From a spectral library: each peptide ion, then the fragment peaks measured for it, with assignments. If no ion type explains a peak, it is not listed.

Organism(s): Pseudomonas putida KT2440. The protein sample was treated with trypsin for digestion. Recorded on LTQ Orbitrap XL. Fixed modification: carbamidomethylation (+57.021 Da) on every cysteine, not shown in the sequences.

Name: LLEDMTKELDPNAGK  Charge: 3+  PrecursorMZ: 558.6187
-----
129.102 : 49% <y1-H2O>
147.113 : 3% <y1>
199.179 : 100% <a2>
204.134 : 23% <y2>
227.174 : 32% <b2>
275.171 : 8% <y3>
486.264 : 100% <y5>
601.294 : 4% <y6>
714.377 : 4% <y7>
724.337 : 26% <y13^2>
780.881 : 13% <y14^2>
843.419 : 13% <y8>
-----
Assignment confidence: 99%

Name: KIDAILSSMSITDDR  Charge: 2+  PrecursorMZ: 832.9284
-----
175.119 : 21% <y1>
290.144 : 40% <y2>
357.214 : 6% <b3>
513.338 : 20% <a5>
541.335 : 33% <b5>
654.416 : 12% <b6>
924.410 : 12% <y8>
941.516 : 22% <b9-H2O>
1011.437 : 82% <y9>
1124.524 : 100% <y10>
1237.597 : 14% <y11>
1308.635 : 13% <y12>
1423.674 : 51% <y13>
-----
Assignment confidence: 99%